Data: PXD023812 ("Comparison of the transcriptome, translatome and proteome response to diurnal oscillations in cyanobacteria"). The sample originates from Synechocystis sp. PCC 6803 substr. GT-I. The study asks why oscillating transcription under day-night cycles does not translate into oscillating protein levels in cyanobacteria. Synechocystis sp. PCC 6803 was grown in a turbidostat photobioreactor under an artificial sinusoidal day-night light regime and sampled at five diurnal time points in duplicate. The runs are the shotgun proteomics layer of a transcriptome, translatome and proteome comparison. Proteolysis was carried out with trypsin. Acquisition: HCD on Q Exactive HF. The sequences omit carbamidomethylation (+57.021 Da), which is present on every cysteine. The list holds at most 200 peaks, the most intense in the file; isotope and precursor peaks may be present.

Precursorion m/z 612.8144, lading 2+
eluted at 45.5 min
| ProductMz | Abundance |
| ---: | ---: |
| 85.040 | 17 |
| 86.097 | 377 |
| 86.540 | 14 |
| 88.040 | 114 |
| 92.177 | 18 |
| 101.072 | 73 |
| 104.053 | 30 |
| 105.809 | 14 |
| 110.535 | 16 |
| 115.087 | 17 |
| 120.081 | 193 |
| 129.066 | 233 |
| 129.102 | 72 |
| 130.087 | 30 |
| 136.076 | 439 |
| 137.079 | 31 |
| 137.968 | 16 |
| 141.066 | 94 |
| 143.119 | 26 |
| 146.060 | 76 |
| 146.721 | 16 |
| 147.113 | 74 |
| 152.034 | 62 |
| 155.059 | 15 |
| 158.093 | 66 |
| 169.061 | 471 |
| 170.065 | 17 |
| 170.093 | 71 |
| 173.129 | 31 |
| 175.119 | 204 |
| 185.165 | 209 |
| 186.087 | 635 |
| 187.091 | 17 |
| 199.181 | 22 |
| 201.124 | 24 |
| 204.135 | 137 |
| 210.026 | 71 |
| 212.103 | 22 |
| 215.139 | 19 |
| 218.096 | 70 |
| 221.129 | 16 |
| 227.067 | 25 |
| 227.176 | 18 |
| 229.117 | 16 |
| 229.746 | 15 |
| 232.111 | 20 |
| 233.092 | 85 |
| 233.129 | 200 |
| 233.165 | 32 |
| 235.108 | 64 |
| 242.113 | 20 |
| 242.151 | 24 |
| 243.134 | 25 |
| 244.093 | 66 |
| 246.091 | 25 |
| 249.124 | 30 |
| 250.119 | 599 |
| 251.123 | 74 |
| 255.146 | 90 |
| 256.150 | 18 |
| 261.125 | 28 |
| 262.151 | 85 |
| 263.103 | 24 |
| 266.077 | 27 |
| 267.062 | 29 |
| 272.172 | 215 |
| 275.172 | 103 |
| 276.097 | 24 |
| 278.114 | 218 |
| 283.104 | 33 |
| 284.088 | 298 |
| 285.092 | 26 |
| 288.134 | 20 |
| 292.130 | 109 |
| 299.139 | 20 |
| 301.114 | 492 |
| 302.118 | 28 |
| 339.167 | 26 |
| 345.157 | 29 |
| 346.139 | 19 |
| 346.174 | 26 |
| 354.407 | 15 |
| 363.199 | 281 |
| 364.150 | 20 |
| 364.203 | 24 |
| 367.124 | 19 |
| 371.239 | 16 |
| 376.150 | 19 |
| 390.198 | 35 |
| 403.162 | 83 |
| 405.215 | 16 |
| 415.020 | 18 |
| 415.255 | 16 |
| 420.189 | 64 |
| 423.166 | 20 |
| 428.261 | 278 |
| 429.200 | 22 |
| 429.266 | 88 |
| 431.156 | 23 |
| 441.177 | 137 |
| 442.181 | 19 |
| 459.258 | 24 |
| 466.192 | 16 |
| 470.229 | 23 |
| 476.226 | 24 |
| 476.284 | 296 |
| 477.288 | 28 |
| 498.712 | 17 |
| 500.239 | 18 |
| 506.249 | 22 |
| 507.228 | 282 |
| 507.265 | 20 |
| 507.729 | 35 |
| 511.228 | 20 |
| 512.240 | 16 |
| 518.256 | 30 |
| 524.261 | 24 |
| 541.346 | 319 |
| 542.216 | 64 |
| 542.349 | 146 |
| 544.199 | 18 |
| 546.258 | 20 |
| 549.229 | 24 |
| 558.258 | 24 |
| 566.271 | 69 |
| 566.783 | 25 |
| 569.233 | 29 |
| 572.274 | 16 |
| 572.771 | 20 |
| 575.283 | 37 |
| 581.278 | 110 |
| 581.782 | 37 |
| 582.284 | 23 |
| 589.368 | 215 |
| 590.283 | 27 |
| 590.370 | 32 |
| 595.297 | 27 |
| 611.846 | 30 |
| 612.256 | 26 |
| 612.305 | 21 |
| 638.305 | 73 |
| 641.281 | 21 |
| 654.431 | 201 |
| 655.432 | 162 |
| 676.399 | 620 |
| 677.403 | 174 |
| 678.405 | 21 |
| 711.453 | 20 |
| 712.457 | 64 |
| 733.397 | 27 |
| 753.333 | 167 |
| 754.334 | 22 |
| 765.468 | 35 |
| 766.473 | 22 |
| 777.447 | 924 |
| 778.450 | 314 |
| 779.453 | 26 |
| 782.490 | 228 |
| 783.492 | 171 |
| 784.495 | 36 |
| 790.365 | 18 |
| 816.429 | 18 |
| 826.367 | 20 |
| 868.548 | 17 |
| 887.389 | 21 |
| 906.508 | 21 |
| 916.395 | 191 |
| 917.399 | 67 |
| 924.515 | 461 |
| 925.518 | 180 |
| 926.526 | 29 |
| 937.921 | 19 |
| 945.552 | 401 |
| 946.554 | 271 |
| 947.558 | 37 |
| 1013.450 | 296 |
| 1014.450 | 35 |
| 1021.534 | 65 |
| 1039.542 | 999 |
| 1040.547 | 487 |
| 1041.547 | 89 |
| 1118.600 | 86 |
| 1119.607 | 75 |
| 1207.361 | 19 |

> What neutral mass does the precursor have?
Computed: 1223.614 Da. Method: (m/z − 1.00728) × 2.

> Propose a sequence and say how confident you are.
1) GQDFTSLITSR (99%)

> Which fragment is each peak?
m/z 175.119: y1 +R
m/z 262.151: y2 +S
m/z 363.199: y3 +T
m/z 476.284: y4 +I
m/z 589.368: y5 +L
m/z 676.399: y6 +S
m/z 777.447: y7 +T
m/z 924.515: y8 +F
m/z 1039.542: y9 +D
m/z 186.087: b2 +GQ
m/z 301.114: b3 +D
m/z 549.229: b5 +FT
m/z 346.174: y3-NH3
m/z 459.258: y4-NH3
m/z 906.508: y8-H2O
m/z 1021.534: y9-H2O
m/z 169.061: b2-NH3
m/z 283.104: b3-H2O
m/z 284.088: b3-NH3
m/z 431.156: b4-NH3
m/z 158.093: a2
m/z 173.129: internal SL-CO
m/z 199.181: internal LI-CO
m/z 201.124: internal SL
m/z 215.139: internal IT
m/z 221.129: internal FT-CO
m/z 227.176: internal LI
m/z 235.108: internal DF-CO
m/z 244.093: internal QD
m/z 249.124: internal FT
m/z 263.103: internal DF
m/z 346.139: internal DFT-H2O
m/z 364.150: internal DFT
m/z 415.255: internal TSLI
m/z 86.097: immonium L/I
m/z 88.040: immonium D
m/z 101.072: immonium Q
m/z 120.081: immonium F
m/z 170.065: b2-NH3 isotope
m/z 187.091: b2 isotope
m/z 285.092: b3-NH3 isotope
m/z 302.118: b3 isotope
m/z 364.203: y3 isotope
m/z 477.288: y4 isotope
m/z 590.370: y5 isotope
m/z 677.403: y6 isotope
m/z 678.405: y6 2nd isotope
m/z 778.450: y7 isotope
m/z 779.453: y7 2nd isotope
m/z 925.518: y8 isotope
m/z 926.526: y8 2nd isotope
m/z 1040.547: y9 isotope
m/z 1041.547: y9 2nd isotope